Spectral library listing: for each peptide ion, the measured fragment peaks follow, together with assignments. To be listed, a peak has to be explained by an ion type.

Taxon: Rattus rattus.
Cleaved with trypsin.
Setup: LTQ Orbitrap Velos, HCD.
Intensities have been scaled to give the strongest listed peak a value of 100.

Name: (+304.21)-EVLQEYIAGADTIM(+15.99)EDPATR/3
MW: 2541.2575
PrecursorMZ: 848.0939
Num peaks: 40
101.07 3 imm Q
102.06 4 imm E
129.07 3 int AG
136.08 55 imm Y
175.12 10 y1
217.08 3 int DT
242.15 6 int LQ
244.09 2 int GAD
258.11 9 int QE
259.14 2 y2-NH3
276.17 3 y2
277.09 3 int M(+15.99)E
315.13 4 int AGAD
345.14 3 int GADT
371.19 4 int LQE
392.11 3 int M(+15.99)ED
426.25 3 y4-H2O
427.23 5 y4-NH3
434.25 22 b1
444.26 100 y4
505.33 3 a2
533.32 35 b2
559.28 7 y5
618.41 2 a3
646.40 30 b3
688.33 8 y6
771.36 11 y7-CH4SO
774.46 25 b4
835.36 14 y7
875.51 4 a5
884.45 5 y8-CH4SO
903.51 64 b5
948.44 4 y8
985.50 5 y9-CH4SO
1038.58 4 a6
1066.57 29 b6
1100.52 4 y10-CH4SO
1164.52 2 y10
1179.65 5 b7
1228.58 4 y12-CH4SO
Probability: 99%

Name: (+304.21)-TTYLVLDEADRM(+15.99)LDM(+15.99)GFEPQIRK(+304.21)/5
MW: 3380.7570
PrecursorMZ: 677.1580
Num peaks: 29
136.08 38 imm Y
185.17 11 int LV-CO
213.16 5 int LV
229.12 8 int LD
245.08 6 int DE
406.26 10 b1
451.31 5 y1
464.80 7 y5-NH3(2+)
473.31 67 y5(2+)
489.30 21 b2-H2O
507.31 29 b2
537.83 9 y6(2+)
639.88 16 y8(2+)
642.37 15 a3
643.37 5 a3 iso1
652.36 23 b3-H2O
653.35 9 b3-H2O iso1
670.37 100 b3
681.40 19 y9-CH4SO(2+)
713.40 9 y9(2+)
713.89 9 y9(2+) iso1
755.46 7 a4
783.45 82 b4
791.42 25 b11(2+)
796.39 5 y17(3+)
834.09 7 y18(3+)
882.52 38 b5
928.58 5 y5-NH3
945.62 9 y5
Probability: 99%

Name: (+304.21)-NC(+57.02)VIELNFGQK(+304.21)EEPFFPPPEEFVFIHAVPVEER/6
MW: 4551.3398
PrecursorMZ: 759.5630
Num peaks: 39
102.06 11 imm E
110.07 35 imm H
133.04 19 imm C(cam)
175.12 24 y1
217.13 62 int PF-CO
227.10 20 int EP
243.13 21 int IE
245.13 51 int PF
304.16 33 y2
305.21 18 intact tag
356.14 23 int EEP
392.20 14 int PFF
419.25 61 b1
453.20 15 int PPEE
468.75 15 y8(2+)
503.21 16 int EEPF
551.29 14 a2
579.28 87 b2
629.32 100 y5
632.33 12 y16(3+)
632.66 16 y16(3+) iso1
650.36 14 a3
678.35 82 b3
699.34 11 int PPEEFV
728.39 42 y6
791.43 45 b4
799.43 49 y7
899.46 22 y15(2+)
899.96 29 y15(2+) iso1
920.48 60 b5
936.49 72 y8
947.99 60 y16(2+)
948.49 87 y16(2+) iso1
996.52 23 y17(2+)
997.02 44 y17(2+) iso1
1049.57 24 y9
1085.56 20 b13(2+)
1147.60 15 b7
1196.64 29 y10
Probability: 99%

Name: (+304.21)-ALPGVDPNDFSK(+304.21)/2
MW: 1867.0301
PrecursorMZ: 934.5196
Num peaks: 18
254.15 3 int PGV
268.17 2 int LPG
305.21 10 intact tag
327.13 12 int DPN
348.25 9 a1
369.18 15 int PGVD
376.25 100 b1
442.16 3 int DPND
451.31 9 y1
461.34 10 a2
474.20 2 int PNDF
489.33 18 b2
538.35 5 y2
561.23 1 int PNDFS
643.41 3 b4
685.41 4 y3
857.50 2 b6
1011.54 4 y6
Probability: 99%

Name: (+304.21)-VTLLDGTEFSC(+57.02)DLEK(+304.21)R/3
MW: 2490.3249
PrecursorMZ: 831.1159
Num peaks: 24
102.06 13 imm E
112.09 7 imm R-NH3
158.09 8 y1-NH3
175.12 41 y1
305.21 27 intact tag
342.20 5 int LLD
363.10 7 int SC(+57.02)D
376.28 29 a1
404.28 100 b1
425.28 23 y4(2+)
487.32 45 b2-H2O
505.33 37 b2
590.41 8 a3
600.40 19 b3-H2O
607.42 27 y2
618.41 34 b3
619.40 6 b3 iso1
731.50 12 b4
736.46 7 y3
846.52 14 b5
849.55 30 y4
964.58 8 y5
1124.62 7 y6
1211.64 8 y7
Probability: 99%